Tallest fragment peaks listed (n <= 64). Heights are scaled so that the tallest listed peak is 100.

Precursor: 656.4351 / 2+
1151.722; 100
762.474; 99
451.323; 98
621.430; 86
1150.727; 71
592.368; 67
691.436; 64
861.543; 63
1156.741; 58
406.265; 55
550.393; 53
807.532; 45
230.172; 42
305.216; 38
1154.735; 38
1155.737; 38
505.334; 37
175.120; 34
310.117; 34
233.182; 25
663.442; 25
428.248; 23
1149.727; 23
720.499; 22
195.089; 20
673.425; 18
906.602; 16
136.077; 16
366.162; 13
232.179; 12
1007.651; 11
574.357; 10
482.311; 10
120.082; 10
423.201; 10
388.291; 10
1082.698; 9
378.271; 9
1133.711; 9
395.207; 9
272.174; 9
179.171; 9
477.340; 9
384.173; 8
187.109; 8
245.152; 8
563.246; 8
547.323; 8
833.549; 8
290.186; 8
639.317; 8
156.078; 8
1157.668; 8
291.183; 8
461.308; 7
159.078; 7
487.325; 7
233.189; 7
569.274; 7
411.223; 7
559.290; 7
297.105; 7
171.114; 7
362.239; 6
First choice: (+304.21)-TVSVAVK(+304.21)
Est. probability: 0.99
Chemical formula: C47[13C]14H108N10[15N]4O16
Calculated monoisotopic mass: 1310.8419 Da
Precursor error: +10.5 ppm
Share of listed intensity explained: 52%
Backbone bonds with an ion: 6 of 6
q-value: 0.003
Source protein: Activated CDC42 kinase 1 (Tnk2, O54967)
Organism: Mus musculus
Measured neutral mass: 1310.856 Da
Order not fixed by the main ion series: none
Annotation: int VA at 171.114 | int VS at 187.109 | tag ion at 305.216 | a1 at 378.271 | b1 at 406.265 | y1 at 451.323 | a2 at 477.340 | b2-H2O at 487.325 | b2 at 505.334 | y2 at 550.393 | b3-H2O at 574.357 | b3 at 592.368 | y3 at 621.430 | a4 at 663.442 | b4-H2O at 673.425 | b4 at 691.436 | y4 at 720.499 | b5 at 762.474 | y5 at 807.532 | a6 at 833.549 | b6 at 861.543 | y6 at 906.602

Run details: The sample was obtained from Mus musculus. The sample: run type: fraction series; material: hippocampus; fraction: 9. The enzyme used for digestion was trypsin. The instrument in this experiment was Orbitrap Exploris 480; ions were fragmented by HCD.